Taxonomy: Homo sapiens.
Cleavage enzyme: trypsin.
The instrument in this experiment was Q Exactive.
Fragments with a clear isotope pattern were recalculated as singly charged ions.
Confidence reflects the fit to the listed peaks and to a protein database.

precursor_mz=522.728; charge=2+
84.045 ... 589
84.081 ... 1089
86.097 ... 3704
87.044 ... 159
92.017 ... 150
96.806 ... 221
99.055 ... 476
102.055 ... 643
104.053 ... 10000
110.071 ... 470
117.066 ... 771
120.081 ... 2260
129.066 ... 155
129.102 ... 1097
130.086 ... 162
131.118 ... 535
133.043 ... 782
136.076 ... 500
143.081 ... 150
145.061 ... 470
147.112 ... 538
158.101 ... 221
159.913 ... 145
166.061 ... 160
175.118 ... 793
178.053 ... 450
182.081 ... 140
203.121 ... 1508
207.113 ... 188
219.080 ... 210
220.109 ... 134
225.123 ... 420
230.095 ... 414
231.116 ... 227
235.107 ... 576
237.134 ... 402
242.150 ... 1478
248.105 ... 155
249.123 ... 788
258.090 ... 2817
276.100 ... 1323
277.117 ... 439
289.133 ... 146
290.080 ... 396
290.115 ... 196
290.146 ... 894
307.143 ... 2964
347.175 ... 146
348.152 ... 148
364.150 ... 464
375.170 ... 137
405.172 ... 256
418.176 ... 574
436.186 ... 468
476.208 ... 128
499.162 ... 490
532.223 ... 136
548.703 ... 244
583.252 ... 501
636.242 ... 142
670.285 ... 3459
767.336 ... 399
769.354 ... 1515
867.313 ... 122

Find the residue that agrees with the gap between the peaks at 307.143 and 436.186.
Observed difference: 129.043. Matching residue: glutamate (E). Residue mass: 129.043.

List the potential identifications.
GSMVSFEC[Carbamidomethyl]K (prob. 0.99)

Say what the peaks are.
imm. E-H2O (84.045) | imm. K-NH3 (84.081) | imm. E (102.055) | imm. M (104.053) | a2 (117.066) | imm. F (120.081) | y1-H2O (129.102) | y1-NH3 (130.086) | imm. C(cam) (133.043) | b2 (145.061) | y1 (147.112) | int MV-CO (203.121) | int SF-CO (207.113) | int SM (219.080) | int MV (231.116) | int SF (235.107) | a3 (248.105) | int FE-CO (249.123) | b3-H2O (258.090) | b3 (276.100) | int FE (277.117) | y2-H2O (289.133) | int EC[Carbamidomethyl] (290.080) | y2-NH3 (290.115) | y2 (307.143) | a4 (347.175) | int SFE (364.150) | b4 (375.170) | y3-H2O (418.176) | y3 (436.186) | y4 (583.252) | y5 (670.285) | y6 (769.354)

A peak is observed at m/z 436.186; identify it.
Identity of m/z 436.186: y3 - the last 3 residues (ECK), charge 1+.

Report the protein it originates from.
Neuronal cell adhesion molecule (NRCAM, Q92823), residues 560 to 568.